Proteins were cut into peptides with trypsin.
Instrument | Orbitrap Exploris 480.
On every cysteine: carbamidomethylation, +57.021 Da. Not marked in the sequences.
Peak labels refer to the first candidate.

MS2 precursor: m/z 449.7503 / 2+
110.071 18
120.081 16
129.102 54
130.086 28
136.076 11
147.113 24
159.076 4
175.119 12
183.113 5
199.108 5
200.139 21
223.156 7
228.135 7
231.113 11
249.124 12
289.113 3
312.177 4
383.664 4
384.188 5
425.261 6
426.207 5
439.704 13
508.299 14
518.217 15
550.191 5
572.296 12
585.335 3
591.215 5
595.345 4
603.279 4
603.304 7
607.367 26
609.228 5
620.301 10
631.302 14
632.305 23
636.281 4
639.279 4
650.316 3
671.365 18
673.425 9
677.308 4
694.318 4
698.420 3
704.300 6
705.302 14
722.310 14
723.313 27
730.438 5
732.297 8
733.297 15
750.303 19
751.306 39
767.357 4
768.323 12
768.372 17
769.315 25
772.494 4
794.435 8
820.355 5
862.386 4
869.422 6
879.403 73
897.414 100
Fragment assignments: 175.119: y1 | 312.177: y2 | 425.261: y3 | 572.296: y4 | 671.365: y5 | 228.135: b2 | 508.299: y4-CH4SO | 607.367: y5-CH4SO | 200.139: a2 | 110.071: immonium H
First choice: NLVM(ox)IHR, 90%
Mods: oxidation on M4
Elemental formula: C38H67N13O10S
Share of listed intensity explained: 16%
Bonds covered: 5 of 6
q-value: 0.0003
Stretches of unproven order: N1-L2